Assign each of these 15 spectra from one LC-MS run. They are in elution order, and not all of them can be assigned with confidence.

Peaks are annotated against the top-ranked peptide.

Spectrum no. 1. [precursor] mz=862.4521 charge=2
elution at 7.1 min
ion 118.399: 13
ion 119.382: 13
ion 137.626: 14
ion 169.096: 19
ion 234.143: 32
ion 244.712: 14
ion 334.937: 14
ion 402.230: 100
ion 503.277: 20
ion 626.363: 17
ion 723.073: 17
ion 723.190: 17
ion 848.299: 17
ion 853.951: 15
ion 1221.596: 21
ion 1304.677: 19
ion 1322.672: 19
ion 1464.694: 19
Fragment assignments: 234.143 -> y2, 402.230 -> y4, 503.277 -> y5, 1322.672 -> b12, 1304.677 -> b12-H2O, 853.951 -> precursor-NH3 2+, 169.096 -> internal PA
First choice: RHEAEGKNTVVTPASK
Chance of being right: 60%

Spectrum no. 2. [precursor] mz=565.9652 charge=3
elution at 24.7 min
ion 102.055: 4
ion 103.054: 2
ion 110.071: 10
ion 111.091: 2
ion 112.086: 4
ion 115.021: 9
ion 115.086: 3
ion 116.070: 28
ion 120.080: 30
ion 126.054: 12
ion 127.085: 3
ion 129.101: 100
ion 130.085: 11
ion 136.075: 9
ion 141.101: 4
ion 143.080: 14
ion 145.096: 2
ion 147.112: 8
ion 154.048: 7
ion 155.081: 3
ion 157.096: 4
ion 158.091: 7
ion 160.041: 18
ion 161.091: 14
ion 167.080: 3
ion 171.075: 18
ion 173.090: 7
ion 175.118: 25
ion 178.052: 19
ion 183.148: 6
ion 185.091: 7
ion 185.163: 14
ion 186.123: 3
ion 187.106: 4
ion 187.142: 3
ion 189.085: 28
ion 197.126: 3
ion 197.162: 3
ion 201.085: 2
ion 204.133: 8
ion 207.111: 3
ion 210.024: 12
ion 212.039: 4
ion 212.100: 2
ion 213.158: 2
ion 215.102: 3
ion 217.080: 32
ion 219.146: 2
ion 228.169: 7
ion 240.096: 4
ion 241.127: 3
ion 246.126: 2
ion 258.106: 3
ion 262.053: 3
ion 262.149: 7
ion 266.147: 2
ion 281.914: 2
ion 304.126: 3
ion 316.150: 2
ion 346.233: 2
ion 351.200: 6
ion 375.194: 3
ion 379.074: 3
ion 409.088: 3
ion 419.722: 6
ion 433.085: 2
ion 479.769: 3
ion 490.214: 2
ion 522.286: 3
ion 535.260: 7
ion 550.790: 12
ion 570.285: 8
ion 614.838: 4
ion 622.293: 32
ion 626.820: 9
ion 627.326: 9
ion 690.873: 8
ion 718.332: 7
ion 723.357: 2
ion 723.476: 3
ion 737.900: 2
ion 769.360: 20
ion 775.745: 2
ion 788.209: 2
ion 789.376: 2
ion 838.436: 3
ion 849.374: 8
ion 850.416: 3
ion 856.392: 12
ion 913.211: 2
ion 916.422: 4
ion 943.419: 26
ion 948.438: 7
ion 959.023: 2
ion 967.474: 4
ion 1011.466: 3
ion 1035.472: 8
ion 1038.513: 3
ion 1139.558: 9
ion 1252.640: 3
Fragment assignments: 147.112 -> y1, 204.133 -> y2, 351.200 -> y3, 838.436 -> y7, 419.722 -> y7 2+, 967.474 -> y8, 1038.513 -> y9, 1139.558 -> y10, 570.285 -> y10 2+, 1252.640 -> y11, 626.820 -> y11 2+, 690.873 -> y12 2+, 217.080 -> b2, 316.150 -> b3, 129.101 -> y1-H2O, 130.085 -> y1-NH3, 186.123 -> y2-H2O, 187.106 -> y2-NH3, 189.085 -> a2, 102.055 -> imm E, 112.086 -> imm R-NH3, 120.080 -> imm F, 627.326 -> y11 2+ isotope
First choice: SEVKLTAETRTEFGK
Chance of being right: 99%
Likely interfering peptide: STSSFSC[+57.0215]LSR (2+), giving 175.118 -> y1, 262.149 -> y2, 535.260 -> y4, 622.293 -> y5, 769.360 -> y6, 856.392 -> y7, 943.419 -> y8

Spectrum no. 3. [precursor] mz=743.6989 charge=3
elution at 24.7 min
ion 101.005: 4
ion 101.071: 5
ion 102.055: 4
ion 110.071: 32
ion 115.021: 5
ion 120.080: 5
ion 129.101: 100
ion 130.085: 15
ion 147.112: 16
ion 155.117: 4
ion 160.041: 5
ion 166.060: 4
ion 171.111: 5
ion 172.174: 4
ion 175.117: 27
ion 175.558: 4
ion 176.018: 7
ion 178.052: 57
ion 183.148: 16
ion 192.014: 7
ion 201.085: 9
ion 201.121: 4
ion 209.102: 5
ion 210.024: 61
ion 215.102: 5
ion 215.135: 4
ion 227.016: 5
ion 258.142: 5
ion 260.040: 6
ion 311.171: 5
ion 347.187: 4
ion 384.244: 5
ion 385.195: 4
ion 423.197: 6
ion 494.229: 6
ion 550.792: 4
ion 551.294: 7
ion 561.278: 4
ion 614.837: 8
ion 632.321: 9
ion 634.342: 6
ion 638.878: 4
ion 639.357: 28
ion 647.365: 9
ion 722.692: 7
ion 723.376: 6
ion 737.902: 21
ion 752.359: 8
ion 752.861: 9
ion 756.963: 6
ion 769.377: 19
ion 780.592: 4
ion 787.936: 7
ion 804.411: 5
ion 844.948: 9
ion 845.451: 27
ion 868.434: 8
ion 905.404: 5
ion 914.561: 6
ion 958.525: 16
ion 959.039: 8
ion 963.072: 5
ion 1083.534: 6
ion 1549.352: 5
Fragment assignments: 147.112 -> y1, 347.187 -> y3, 561.278 -> y5, 632.321 -> y6, 769.377 -> y7, 385.195 -> y7 2+, 868.434 -> y8, 905.404 -> b8, 129.101 -> y1-H2O, 130.085 -> y1-NH3, 258.142 -> y2-H2O, 752.359 -> y7-NH3, 804.411 -> y15-H2O 2+, 101.071 -> imm Q, 102.055 -> imm E, 110.071 -> imm H
First choice: M[+15.9949]GNERVTTQNLTVHAVDAEK
Chance of being right: 90%

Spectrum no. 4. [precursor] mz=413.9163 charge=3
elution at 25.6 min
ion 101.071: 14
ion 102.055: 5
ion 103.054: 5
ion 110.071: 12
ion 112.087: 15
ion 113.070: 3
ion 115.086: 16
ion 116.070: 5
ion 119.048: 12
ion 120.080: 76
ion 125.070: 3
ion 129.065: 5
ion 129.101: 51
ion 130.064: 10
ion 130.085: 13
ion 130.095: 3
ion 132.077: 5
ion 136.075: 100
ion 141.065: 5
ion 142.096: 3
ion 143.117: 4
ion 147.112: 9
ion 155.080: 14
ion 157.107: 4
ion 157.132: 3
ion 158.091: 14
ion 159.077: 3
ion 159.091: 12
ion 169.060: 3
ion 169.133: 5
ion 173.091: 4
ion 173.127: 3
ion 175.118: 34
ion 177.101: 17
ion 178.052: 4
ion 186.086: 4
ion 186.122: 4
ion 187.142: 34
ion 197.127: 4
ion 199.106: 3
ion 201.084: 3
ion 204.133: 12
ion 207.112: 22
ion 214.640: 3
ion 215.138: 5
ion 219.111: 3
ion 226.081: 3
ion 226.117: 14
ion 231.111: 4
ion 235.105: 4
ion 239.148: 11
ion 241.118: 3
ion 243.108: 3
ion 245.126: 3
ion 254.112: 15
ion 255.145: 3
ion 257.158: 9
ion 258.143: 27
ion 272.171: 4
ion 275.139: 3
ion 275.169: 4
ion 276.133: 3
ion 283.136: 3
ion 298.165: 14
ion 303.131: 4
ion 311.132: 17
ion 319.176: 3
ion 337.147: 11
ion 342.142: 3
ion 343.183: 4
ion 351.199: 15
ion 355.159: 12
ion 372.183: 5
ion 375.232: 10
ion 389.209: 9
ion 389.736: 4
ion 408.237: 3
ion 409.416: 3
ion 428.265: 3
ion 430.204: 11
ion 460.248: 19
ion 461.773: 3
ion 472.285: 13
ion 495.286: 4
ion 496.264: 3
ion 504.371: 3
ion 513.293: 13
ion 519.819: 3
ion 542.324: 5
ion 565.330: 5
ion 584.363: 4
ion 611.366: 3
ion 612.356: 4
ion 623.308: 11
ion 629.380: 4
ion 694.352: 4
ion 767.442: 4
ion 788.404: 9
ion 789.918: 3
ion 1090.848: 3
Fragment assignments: 175.118 -> y1, 375.232 -> y3, 472.285 -> y4, 542.324 -> y9 2+, 343.183 -> b2, 513.293 -> b4, 612.356 -> b5, 157.107 -> y1-H2O, 158.091 -> y1-NH3, 257.158 -> y2-NH3, 611.366 -> y5-NH3, 767.442 -> y7-NH3, 495.286 -> b4-H2O, 496.264 -> b4-NH3, 298.165 -> b5-NH3 2+, 584.363 -> a5, 408.237 -> precursor-NH3 3+, 112.087 -> imm R-NH3, 159.091 -> imm W
First choice: RWLGVRPTVR
Chance of being right: 90%

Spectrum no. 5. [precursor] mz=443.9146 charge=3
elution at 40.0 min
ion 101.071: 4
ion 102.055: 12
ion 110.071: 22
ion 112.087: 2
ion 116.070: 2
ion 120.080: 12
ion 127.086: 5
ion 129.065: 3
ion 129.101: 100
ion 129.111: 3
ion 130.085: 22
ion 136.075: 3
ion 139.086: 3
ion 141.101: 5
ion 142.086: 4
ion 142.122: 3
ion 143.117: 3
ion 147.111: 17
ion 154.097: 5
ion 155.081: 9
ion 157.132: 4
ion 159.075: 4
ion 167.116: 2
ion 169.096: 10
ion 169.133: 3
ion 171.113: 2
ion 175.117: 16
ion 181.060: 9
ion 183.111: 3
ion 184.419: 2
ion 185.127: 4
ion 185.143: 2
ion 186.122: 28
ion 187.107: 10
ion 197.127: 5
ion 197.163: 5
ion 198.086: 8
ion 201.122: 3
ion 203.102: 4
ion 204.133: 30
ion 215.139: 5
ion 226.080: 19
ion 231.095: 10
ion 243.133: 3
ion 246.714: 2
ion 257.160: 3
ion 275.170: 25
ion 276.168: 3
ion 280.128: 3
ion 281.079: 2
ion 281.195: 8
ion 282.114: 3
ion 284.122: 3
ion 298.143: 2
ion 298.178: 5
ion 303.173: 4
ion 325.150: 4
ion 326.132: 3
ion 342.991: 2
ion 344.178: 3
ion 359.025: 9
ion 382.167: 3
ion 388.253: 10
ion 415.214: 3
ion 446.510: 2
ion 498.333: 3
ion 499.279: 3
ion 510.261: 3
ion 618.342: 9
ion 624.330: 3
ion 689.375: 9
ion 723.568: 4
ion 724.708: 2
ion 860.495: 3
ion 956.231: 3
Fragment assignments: 147.111 -> y1, 204.133 -> y2, 275.170 -> y3, 388.253 -> y4, 618.342 -> y6, 689.375 -> y7, 129.101 -> y1-H2O, 130.085 -> y1-NH3, 186.122 -> y2-H2O, 187.107 -> y2-NH3, 257.160 -> y3-H2O, 499.279 -> y5-H2O, 226.080 -> b2-H2O, 325.150 -> b3-H2O, 326.132 -> b3-NH3, 382.167 -> b4-H2O, 510.261 -> b5-H2O, 624.330 -> b6-NH3, 101.071 -> a1, 344.178 -> internal TEL, 415.214 -> internal LATE, 102.055 -> imm E
First choice: QDVGKLATELAGK
Chance of being right: 99%

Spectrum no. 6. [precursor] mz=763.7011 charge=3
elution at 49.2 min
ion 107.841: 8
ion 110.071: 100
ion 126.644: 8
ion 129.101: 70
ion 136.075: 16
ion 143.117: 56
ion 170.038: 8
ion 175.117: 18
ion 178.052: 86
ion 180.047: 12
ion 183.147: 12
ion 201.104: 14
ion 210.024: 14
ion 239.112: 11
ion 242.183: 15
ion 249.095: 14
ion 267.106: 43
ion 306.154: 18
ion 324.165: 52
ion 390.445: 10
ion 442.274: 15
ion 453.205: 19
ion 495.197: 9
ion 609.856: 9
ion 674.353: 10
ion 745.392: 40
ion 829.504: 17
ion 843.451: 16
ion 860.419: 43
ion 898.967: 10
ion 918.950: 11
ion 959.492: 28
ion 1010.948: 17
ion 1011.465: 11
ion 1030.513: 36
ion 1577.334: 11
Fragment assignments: 175.117 -> y1, 442.274 -> y4, 674.353 -> y6, 745.392 -> y7, 860.419 -> y8, 959.492 -> y9, 1030.513 -> y10, 918.950 -> y17 2+, 324.165 -> b3, 453.205 -> b4, 306.154 -> b3-H2O, 239.112 -> internal HE-CO, 249.095 -> internal HE-H2O, 267.106 -> internal HE, 495.197 -> internal HEPM, 110.071 -> imm H, 136.075 -> imm Y
First choice: SVHEPMETGYKAVDAMTPIGR
Chance of being right: 90%

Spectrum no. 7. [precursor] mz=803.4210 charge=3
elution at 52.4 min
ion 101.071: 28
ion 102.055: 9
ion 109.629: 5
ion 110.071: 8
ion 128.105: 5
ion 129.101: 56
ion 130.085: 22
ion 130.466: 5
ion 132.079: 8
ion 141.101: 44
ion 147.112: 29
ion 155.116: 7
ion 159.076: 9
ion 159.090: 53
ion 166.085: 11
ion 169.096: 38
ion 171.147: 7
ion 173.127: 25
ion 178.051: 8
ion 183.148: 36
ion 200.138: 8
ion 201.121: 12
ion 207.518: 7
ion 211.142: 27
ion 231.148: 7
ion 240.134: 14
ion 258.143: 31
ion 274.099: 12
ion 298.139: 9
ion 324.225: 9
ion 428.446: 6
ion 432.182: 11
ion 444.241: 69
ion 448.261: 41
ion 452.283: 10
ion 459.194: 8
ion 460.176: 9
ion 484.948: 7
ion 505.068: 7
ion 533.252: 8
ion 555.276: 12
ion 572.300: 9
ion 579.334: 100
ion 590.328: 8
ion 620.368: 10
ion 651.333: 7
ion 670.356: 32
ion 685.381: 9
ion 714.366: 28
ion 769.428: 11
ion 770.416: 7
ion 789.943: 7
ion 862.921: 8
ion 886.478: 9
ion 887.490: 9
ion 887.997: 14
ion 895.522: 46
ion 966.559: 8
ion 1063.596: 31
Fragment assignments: 147.112 -> y1, 444.241 -> y4, 572.300 -> y5, 685.381 -> y6, 895.522 -> y8, 448.261 -> y8 2+, 966.559 -> y9, 1063.596 -> y10, 159.076 -> b2, 274.099 -> b3, 460.176 -> b4, 129.101 -> y1-H2O, 130.085 -> y1-NH3, 258.143 -> y2-H2O, 555.276 -> y5-NH3, 432.182 -> a4, 240.134 -> internal APA, 298.139 -> internal EPA, 324.225 -> internal PLL, 452.283 -> internal PLLQ, 620.368 -> internal PAPLLQ, 101.071 -> imm Q, 102.055 -> imm E, 159.090 -> imm W
First choice: TGDWQKFKGEPAPAPLLQPAEK
Chance of being right: 90%

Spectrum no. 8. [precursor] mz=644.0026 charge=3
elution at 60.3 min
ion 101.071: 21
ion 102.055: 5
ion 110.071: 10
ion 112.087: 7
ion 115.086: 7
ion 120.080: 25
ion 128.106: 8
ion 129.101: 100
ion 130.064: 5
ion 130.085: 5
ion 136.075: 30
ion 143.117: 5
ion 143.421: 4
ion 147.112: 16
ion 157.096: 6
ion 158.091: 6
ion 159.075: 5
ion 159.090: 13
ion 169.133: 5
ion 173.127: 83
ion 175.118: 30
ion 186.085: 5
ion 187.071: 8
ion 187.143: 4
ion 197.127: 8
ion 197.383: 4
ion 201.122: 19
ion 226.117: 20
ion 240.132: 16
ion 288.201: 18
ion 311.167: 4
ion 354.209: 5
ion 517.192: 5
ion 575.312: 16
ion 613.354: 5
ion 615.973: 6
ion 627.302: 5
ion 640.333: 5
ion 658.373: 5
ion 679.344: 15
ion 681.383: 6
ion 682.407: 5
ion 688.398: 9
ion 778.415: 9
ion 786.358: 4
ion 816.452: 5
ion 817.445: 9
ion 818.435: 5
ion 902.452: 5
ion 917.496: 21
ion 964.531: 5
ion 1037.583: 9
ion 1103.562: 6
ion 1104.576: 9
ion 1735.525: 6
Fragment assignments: 175.118 -> y1, 288.201 -> y2, 575.312 -> y5, 688.398 -> y6, 816.452 -> y7, 917.496 -> y8, 201.122 -> b2, 158.091 -> y1-NH3, 240.132 -> b3-H2O, 173.127 -> a2, 354.209 -> internal PQK, 101.071 -> imm Q, 102.055 -> imm E, 112.087 -> imm R-NH3, 159.090 -> imm W
First choice: TVGESPQKWTQLASEIR
Chance of being right: 90%

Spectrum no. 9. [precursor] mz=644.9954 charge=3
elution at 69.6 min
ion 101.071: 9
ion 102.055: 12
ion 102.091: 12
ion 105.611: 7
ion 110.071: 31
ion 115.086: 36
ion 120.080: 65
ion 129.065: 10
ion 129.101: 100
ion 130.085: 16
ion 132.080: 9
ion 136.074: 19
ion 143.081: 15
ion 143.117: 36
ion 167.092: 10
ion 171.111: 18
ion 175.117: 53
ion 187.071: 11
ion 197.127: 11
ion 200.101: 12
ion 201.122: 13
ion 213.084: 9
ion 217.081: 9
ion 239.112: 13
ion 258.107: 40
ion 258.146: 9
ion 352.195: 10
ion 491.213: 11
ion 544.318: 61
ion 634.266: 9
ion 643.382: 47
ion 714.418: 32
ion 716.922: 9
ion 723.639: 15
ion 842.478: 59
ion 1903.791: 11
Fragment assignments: 175.117 -> y1, 544.318 -> y5, 643.382 -> y6, 714.418 -> y7, 842.478 -> y9, 143.081 -> b2, 258.107 -> b3, 115.086 -> a2, 129.065 -> internal AG, 143.117 -> internal LG-CO, 171.111 -> internal LG, 187.071 -> internal AD, 200.101 -> internal AQ, 217.081 -> internal TD, 101.071 -> imm Q, 120.080 -> imm F
First choice: AADAGFTDQTLGAAVAQAVR
Chance of being right: 90%

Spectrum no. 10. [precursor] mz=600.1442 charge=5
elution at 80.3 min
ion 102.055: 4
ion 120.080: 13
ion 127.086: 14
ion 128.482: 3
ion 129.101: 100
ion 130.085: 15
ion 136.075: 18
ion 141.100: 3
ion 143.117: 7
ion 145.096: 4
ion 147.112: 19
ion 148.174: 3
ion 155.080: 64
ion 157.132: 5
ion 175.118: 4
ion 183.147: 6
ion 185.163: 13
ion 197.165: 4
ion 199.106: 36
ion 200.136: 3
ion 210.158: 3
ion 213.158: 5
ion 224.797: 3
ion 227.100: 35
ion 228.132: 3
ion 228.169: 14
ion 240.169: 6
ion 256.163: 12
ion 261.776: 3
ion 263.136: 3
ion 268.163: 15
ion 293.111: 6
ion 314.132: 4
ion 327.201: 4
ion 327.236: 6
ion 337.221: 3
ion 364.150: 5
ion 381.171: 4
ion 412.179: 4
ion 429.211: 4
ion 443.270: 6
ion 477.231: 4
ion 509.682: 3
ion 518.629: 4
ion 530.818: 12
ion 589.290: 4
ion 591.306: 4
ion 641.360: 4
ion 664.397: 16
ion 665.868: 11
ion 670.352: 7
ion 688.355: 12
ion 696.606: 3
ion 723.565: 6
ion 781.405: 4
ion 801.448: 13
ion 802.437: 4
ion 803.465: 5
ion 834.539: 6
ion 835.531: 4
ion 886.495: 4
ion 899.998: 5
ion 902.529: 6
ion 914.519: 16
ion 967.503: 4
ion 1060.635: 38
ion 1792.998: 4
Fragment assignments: 147.112 -> y1, 834.539 -> y7, 1060.635 -> y9, 530.818 -> y9 2+, 664.397 -> y12 2+, 443.270 -> y12 3+, 518.629 -> y14 3+, 228.169 -> b2, 327.236 -> b3, 803.465 -> b7, 902.529 -> b8, 665.868 -> b12 2+, 129.101 -> y1-H2O, 130.085 -> y1-NH3, 210.158 -> b2-H2O, 268.163 -> internal PGI, 314.132 -> internal PES, 364.150 -> internal YEA, 381.171 -> internal PEPG, 477.231 -> internal YEAI, 589.290 -> internal PESFK, 591.306 -> internal PEPGIP, 102.055 -> imm E, 120.080 -> imm F, 136.075 -> imm Y
First choice: VKVYEAIVKGENIPEPGIPESFKVLIK
Chance of being right: 90%

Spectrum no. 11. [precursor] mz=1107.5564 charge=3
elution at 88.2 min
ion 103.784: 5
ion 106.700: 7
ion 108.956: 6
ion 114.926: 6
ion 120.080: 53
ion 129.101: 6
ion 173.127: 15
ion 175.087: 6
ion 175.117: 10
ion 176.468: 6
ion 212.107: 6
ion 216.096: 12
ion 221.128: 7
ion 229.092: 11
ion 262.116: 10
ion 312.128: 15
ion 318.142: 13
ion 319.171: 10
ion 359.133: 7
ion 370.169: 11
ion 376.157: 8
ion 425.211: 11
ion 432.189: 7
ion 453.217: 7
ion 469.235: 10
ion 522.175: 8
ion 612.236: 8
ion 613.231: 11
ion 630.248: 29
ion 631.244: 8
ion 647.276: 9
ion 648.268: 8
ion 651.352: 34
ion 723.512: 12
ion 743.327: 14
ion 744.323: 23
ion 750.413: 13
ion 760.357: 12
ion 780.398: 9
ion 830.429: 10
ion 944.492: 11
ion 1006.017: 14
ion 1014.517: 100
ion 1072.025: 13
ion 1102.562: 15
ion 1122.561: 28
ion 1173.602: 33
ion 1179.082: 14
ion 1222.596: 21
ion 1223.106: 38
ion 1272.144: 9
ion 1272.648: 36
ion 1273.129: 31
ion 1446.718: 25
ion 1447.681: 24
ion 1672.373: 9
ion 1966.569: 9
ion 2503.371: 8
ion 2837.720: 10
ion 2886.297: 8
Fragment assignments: 175.117 -> y1, 319.171 -> y3, 651.352 -> y6, 750.413 -> y7, 944.492 -> y9, 1102.562 -> y11, 1173.602 -> y12, 1446.718 -> y14, 780.398 -> y15 2+, 1014.517 -> y20 2+, 1072.025 -> y21 2+, 1122.561 -> y22 2+, 1179.082 -> y23 2+, 1222.596 -> y24 2+, 1272.144 -> y25 2+, 1006.017 -> y20-NH3 2+, 318.142 -> b3-H2O, 432.189 -> b4-H2O, 647.276 -> b6-H2O, 648.268 -> b6-NH3, 760.357 -> b7-H2O, 216.096 -> internal NT, 229.092 -> internal NN, 262.116 -> internal FN, 370.169 -> internal PTGN, 376.157 -> internal FNN, 469.235 -> internal PTGNV, 120.080 -> imm F, 1223.106 -> y24 2+ isotope
First choice: STFNNTIVSITDPTGNVISWASAGHVGFKGSR
Chance of being right: 90%

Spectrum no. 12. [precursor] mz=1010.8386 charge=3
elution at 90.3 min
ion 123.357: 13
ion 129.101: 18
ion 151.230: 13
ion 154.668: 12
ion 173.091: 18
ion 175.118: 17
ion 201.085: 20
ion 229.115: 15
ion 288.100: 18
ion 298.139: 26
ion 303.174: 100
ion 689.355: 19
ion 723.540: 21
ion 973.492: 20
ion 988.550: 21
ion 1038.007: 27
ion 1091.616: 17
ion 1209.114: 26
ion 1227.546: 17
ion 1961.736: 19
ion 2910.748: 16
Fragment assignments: 175.118 -> y1, 303.174 -> y2, 689.355 -> y6, 973.492 -> y17 2+, 1038.007 -> y18 2+, 201.085 -> b2, 173.091 -> a2, 229.115 -> internal ID
First choice: EAIDSVLDLEKMGLPFNRTPDGTIDQR
Chance of being right: 60%

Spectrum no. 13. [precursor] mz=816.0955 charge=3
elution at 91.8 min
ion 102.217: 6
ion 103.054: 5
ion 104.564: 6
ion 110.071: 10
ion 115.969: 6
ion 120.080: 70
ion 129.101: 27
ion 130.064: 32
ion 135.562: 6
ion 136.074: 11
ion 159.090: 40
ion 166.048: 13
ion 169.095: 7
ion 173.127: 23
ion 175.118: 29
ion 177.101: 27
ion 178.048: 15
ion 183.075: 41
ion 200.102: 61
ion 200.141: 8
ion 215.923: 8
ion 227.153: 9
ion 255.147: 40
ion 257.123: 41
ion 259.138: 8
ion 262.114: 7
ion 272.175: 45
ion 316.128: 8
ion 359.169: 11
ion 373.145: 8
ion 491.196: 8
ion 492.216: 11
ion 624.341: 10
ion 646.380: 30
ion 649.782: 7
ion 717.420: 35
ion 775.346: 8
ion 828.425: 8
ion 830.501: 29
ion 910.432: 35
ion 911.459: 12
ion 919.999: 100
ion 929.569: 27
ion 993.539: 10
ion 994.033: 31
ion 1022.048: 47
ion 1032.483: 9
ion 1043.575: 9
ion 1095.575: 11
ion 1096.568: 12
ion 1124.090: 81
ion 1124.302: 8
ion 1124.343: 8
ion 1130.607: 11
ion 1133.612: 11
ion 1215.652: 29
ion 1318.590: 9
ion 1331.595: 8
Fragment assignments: 175.118 -> y1, 646.380 -> y6, 717.420 -> y7, 830.501 -> y8, 929.569 -> y9, 1215.652 -> y12, 919.999 -> y18 2+, 993.539 -> y19 2+, 1022.048 -> y20 2+, 1095.575 -> y21 2+, 1124.090 -> y22 2+, 200.102 -> b2, 257.123 -> b3, 259.138 -> y2-NH3, 183.075 -> b2-NH3, 359.169 -> internal GFPG, 624.341 -> internal PGVRVD, 120.080 -> imm F
First choice: AQGFGFPGVRVDGNDVLASLAVTR
Chance of being right: 90%

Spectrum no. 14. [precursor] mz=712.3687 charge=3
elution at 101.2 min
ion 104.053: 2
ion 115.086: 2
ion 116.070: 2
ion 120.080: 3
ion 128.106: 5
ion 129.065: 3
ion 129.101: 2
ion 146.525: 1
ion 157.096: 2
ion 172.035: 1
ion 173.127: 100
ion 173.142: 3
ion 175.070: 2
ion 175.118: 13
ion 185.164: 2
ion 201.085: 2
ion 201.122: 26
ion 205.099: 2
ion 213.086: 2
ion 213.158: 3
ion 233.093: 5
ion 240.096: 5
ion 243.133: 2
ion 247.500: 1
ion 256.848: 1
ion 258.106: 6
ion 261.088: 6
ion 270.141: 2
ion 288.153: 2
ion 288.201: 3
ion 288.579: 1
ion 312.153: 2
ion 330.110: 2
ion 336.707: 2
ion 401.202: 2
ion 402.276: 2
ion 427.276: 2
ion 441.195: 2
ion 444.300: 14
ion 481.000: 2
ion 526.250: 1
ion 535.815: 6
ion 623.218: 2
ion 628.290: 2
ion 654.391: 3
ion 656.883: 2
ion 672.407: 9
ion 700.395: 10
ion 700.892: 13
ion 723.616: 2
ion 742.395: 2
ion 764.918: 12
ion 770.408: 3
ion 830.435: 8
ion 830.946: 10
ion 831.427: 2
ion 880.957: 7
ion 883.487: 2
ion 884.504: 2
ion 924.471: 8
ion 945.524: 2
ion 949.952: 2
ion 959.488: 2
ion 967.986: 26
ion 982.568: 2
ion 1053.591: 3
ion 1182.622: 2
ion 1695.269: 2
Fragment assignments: 175.118 -> y1, 288.201 -> y2, 444.300 -> y3, 672.407 -> y5, 336.707 -> y5 2+, 535.815 -> y9 2+, 656.883 -> y11 2+, 700.395 -> y12 2+, 764.918 -> y13 2+, 830.435 -> y14 2+, 880.957 -> y15 2+, 924.471 -> y16 2+, 967.986 -> y17 2+, 201.122 -> b2, 288.153 -> b3, 427.276 -> y3-NH3, 654.391 -> y5-H2O, 770.408 -> y6-NH3, 883.487 -> y7-NH3, 982.568 -> y8-NH3, 1053.591 -> y9-NH3, 270.141 -> b3-H2O, 173.127 -> a2, 175.070 -> internal SS, 185.164 -> internal VL-CO, 201.085 -> internal EA, 205.099 -> internal TM-CO, 213.158 -> internal VL, 233.093 -> internal TM, 243.133 -> internal IE, 261.088 -> internal ME, 401.202 -> internal SIEA, 104.053 -> imm M, 700.892 -> y12 2+ isotope
First choice: SLSSTMESIEAVLDLDRLR
Chance of being right: 99%

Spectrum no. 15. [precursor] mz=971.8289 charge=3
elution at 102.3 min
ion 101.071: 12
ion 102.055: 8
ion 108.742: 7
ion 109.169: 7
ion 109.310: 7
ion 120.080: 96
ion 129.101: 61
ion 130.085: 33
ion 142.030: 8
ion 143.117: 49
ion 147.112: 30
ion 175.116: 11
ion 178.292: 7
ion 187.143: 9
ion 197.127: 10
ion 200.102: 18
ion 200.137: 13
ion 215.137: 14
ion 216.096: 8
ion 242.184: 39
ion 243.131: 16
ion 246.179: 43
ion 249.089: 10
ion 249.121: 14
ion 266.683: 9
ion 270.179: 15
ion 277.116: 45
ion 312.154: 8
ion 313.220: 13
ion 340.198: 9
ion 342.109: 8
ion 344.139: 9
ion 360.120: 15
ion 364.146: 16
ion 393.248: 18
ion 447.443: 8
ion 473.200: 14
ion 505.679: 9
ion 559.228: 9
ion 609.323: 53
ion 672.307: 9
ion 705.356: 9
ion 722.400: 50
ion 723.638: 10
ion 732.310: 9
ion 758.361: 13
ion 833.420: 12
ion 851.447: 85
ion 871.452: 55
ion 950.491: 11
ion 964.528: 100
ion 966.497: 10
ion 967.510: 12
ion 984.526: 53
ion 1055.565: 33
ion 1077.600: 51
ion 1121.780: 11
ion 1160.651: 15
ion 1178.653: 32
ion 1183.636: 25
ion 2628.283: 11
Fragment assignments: 147.112 -> y1, 246.179 -> y2, 393.248 -> y3, 197.127 -> y3 2+, 609.323 -> y5, 722.400 -> y6, 851.447 -> y7, 964.528 -> y8, 1077.600 -> y9, 1178.653 -> y10, 200.137 -> b2, 313.220 -> b3, 758.361 -> b7, 871.452 -> b8, 984.526 -> b9, 1055.565 -> b10, 1183.636 -> b11, 129.101 -> y1-H2O, 130.085 -> y1-NH3, 833.420 -> y7-H2O, 1160.651 -> y10-H2O, 967.510 -> b9-NH3, 950.491 -> precursor-CH4SO 3+, 187.143 -> internal TL-CO, 200.102 -> internal AQ, 215.137 -> internal TL, 216.096 -> internal SQ, 242.184 -> internal KL, 243.131 -> internal IE, 249.089 -> internal M[+15.9949]T, 249.121 -> internal FE-CO, 277.116 -> internal FE, 364.146 -> internal SEF, 101.071 -> imm Q, 102.055 -> imm E, 120.080 -> imm F
First choice: AKLSQDDLLAQFEEM[+15.9949]TLIELSEFVK
Chance of being right: 99%

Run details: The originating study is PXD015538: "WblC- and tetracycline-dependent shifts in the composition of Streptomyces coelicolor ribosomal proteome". Source species: Streptomyces coelicolor A3(2). Recorded for this sample: strain: A3(2); material: 70S ribosome fraction; genotype: wild type; treatment: untreated. Proteolytic enzyme: trypsin. The instrument was Q Exactive, and the fragmentation method was HCD.